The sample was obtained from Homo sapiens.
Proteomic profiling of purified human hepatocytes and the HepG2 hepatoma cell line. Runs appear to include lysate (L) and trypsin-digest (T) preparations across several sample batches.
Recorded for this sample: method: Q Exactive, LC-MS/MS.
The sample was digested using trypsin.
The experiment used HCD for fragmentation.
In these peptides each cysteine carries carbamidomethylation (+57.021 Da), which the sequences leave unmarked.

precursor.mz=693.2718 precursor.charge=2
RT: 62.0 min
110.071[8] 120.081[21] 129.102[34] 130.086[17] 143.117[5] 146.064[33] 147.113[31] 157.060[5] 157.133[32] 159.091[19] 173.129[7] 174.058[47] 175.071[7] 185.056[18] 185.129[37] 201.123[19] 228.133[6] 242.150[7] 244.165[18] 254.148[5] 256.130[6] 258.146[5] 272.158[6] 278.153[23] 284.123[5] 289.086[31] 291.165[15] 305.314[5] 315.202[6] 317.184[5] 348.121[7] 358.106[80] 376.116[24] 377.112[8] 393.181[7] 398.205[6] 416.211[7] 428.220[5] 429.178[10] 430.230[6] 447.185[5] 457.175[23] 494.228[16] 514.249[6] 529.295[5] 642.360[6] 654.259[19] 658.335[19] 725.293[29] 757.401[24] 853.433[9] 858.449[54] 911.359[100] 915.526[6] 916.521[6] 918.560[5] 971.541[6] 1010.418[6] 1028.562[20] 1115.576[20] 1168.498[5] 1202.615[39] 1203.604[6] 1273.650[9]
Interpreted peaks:
147.11 y1 +K
278.15 y2 +M
393.18 y3 +D
494.23 y4 +T
654.26 y5 +C
725.29 y6 +A
911.36 y8 +GE
129.10 y1-H2O
130.09 y1-NH3
348.12 internal-TDM
377.11 internal-CTD
ID: (carb)-MNSVGEACTDMK
Confidence: strong, 90%
Formula: C52H88N16O22S3
Calculated mass: 1384.5421 Da
Error: -9.4 ppm
Intensity explained: 27%
Bond coverage: 7 of 11
Taxon: Homo sapiens
Observed mass: 1384.529 Da